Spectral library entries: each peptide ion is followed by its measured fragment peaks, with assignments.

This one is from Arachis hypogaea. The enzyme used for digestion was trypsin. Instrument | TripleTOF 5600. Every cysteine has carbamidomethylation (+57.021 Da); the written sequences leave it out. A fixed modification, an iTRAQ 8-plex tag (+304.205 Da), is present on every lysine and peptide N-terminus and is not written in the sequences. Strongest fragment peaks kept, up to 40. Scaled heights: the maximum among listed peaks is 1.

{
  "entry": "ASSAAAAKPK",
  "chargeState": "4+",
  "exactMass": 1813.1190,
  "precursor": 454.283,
  "data": {"110.068": 0.245, "139.086": 0.104, "141.094": 0.314, "143.079": 0.112, "143.100": 0.348, "145.098": 0.327, "147.107": 0.321, "161.109": 0.175, "163.110": 0.154, "165.115": 0.160, "170.095": 0.125, "185.092": 0.183, "201.180": 1.000, "203.183": 0.391, "205.189": 0.160, "219.184": 0.146, "219.195": 0.528, "221.193": 0.226, "304.223": 0.117, "305.202": 0.781, "305.216": 0.362, "323.215": 0.104, "339.128": 0.183, "376.240": 0.302, "388.282": 0.201, "440.184": 0.125, "445.265": [0.199, "b2-H2O"], "451.310": 0.677, "451.328": 0.355, "461.298": 0.224, "463.274": 0.135, "532.306": [0.236, "b3-H2O"], "548.366": 0.194, "548.371": [0.588, "y2"], "550.314": [0.148, "b3"], "552.360": 0.376, "603.348": [0.158, "b4-H2O"], "621.352": [0.340, "b4"], "622.365": 0.112, "692.386": [0.243, "b5"]}
}
P(correct): 0.99

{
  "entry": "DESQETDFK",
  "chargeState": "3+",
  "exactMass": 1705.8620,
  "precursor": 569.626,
  "data": {"110.072": 0.626, "136.076": 0.194, "139.087": 0.152, "141.098": 0.167, "143.100": 0.194, "145.096": 0.143, "145.106": 0.180, "201.181": 1.000, "203.183": 0.396, "205.189": 0.188, "219.189": 0.180, "219.201": 0.152, "221.202": 0.138, "305.207": 0.222, "305.208": 0.170, "323.216": 0.234, "323.233": 0.152, "419.256": 0.155, "420.219": 0.153, "420.238": [0.752, "b1"], "420.259": 0.207, "451.306": 0.512, "451.323": [0.498, "y1"], "452.316": 0.156, "478.270": 0.127, "521.286": [0.223, "a2"], "549.262": 0.194, "549.279": [0.277, "b2"], "598.361": 0.210, "598.395": [0.316, "y2"], "607.403": 0.124, "618.302": [0.201, "b3-H2O"], "635.317": [0.124, "y8-H2O 2+"], "636.293": 0.140, "636.323": [0.142, "b3"], "653.340": 0.126, "713.416": [0.192, "y3"], "736.390": 0.124, "764.371": [0.179, "b4"], "893.437": 0.124}
}
P(correct): 0.99